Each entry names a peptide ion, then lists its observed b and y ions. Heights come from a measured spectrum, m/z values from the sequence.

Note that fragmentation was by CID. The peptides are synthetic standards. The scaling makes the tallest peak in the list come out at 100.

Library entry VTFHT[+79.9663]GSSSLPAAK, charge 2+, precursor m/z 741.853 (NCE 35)
386.2398 22 y4
485.2507 3 b4
499.3239 10 y5
568.2608 16 y11^2
586.3559 3 y6
597.7632 1 b11^2
633.2817 3 b12^2
641.7950 16 y12^2
666.2647 3 b5
668.8003 1 b13^2
673.3879 5 y7
692.3188 100 y13^2
723.2862 12 b6
760.4199 3 y8
810.3182 2 b7
817.4414 12 y9
897.3502 2 b8
984.3823 4 b9
998.4554 4 y10
1097.4663 6 b10
1135.5143 2 y11
1265.5562 2 b12
1282.5828 1 y12
1336.5933 2 b13

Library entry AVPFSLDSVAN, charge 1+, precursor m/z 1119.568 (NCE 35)
502.2660 1 b5
615.3501 5 b6
618.3093 2 y6
705.3414 4 y7
730.3770 6 b7
817.4091 37 b8
916.4775 92 b9
949.4625 100 y9
987.5146 63 b10

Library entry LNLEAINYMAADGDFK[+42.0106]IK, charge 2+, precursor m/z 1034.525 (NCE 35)
341.2183 2 b3
430.3024 11 y3
470.2609 7 b4
503.7638 1 y9^2
541.2980 13 b5
577.3708 13 y4
650.8157 2 y11^2
654.3821 15 b6
692.3978 10 y5
749.4192 57 y6
764.3792 5 y13^2
768.4250 14 b7
799.8978 2 y14^2
864.4462 77 y7
904.9298 4 b16^2
920.9611 16 y16^2
931.4883 40 b8
935.4833 84 y8
961.4719 5 b17^2
977.9826 6 y17^2
1006.5204 94 y9
1062.5288 19 b9
1133.5659 24 b10
1137.5609 100 y10
1204.6030 21 b11
1300.6241 57 y11
1319.6300 24 b12
1376.6515 6 b13
1414.6671 94 y12
1491.6785 11 b14
1527.7512 32 y13
1598.7883 20 y14
1638.7468 8 b15
1727.8309 4 y15
1808.8524 9 b16
1921.9364 16 b17

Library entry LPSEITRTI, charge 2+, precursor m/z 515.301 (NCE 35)
211.1441 6 b2
233.1496 3 y2
298.1761 2 b3
366.7162 2 y6^2
389.2507 5 y3
399.2294 4 b7^2
410.2322 4 y7^2
427.2187 10 b4
449.7533 16 b8^2
458.7585 100 y8^2
490.2984 16 y4
540.3028 3 b5
603.3824 14 y5
641.3505 2 b6
732.4250 5 y6
797.4516 4 b7
819.4570 19 y7
898.4993 3 b8
916.5098 3 y8

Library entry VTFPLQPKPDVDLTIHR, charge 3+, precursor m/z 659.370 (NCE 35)
201.1234 2 b2
312.1779 1 y2
320.2005 1 y5^2
425.2619 2 y3
427.2481 2 y7^2
526.3096 4 y4
533.2880 3 y9^2
558.3286 1 b5
597.3355 2 y10^2
639.3937 5 y5
645.8619 22 y11^2
669.3586 2 b12^2
686.3872 3 b6
709.8912 2 y12^2
754.4206 2 y6
766.4332 5 y13^2
776.4245 2 b14^2
814.9596 100 y14^2
888.4938 57 y15^2
901.4960 2 b16^2
939.0176 7 y16^2
1065.5687 2 y9

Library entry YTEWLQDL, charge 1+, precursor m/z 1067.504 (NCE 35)
375.1874 7 y3
394.1609 5 b3
488.2715 15 y4
580.2402 22 b4
674.3508 26 y5
693.3243 71 b5
803.3934 51 y6
821.3828 62 b6
936.4098 100 b7